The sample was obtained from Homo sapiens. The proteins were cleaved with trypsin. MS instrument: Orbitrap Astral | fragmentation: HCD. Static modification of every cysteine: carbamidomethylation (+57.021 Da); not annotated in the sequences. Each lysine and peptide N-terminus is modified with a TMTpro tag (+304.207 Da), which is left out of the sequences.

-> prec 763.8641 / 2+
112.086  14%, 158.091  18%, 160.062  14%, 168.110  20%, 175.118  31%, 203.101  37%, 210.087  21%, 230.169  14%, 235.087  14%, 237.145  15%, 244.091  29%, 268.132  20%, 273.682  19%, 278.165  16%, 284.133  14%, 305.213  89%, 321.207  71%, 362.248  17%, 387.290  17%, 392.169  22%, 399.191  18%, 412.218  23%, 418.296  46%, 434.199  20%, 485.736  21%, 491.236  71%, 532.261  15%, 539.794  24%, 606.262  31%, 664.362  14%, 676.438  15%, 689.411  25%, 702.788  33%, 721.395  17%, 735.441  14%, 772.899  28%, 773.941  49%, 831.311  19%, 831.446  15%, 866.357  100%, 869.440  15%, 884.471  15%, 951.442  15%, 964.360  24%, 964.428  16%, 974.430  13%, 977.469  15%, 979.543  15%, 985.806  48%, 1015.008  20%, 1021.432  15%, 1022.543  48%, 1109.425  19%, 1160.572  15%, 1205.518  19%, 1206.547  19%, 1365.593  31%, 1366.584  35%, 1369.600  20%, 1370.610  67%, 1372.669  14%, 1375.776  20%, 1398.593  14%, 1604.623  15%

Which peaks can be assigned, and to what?
112.09,imm. R-NH3
158.09,y1-NH3
175.12,y1
244.09,int GAD
305.21,whole tag
392.17,y3
418.30,b1
491.24,y4
606.26,y5
1109.43,y10

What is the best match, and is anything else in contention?
LGADMEDVCGR [99%]

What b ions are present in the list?
b1.

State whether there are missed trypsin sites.
None present.

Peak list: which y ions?
y1, y3, y4, y5 and y10.

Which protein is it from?
Apolipoprotein E (APOE, P02649), residues 122 to 132.